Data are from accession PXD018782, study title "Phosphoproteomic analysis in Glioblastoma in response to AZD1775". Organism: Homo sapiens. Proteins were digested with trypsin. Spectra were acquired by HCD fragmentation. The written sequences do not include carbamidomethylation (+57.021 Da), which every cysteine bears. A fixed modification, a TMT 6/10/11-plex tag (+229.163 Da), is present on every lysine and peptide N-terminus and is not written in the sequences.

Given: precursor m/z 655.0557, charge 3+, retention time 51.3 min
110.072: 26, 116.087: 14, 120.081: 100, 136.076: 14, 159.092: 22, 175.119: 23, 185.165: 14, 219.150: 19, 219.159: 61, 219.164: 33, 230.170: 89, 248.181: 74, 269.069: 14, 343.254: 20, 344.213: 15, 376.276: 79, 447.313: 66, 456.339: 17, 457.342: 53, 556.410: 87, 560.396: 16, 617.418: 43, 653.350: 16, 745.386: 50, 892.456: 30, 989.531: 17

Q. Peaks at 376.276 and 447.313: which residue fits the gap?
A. Gap 71.037: alanine (A), residue mass 71.037.

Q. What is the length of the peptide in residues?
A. The peptide has 13 residues.

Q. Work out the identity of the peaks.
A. 120.081 -> imm(F), 230.170 -> tag ion, 344.213 -> b1, 376.276 -> y1, 447.313 -> y2, 560.396 -> y3, 617.418 -> y4, 745.386 -> b4, 892.456 -> b5

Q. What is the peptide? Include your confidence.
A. NICQFLVEIGLAK 99%

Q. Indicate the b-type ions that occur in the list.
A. b1, b4 and b5.

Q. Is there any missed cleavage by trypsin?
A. No missed cleavages.

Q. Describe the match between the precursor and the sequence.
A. Compared with the calculated m/z (655.0532), the error amounts to +3.8 ppm.

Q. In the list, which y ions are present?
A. y1, y2, y3 and y4.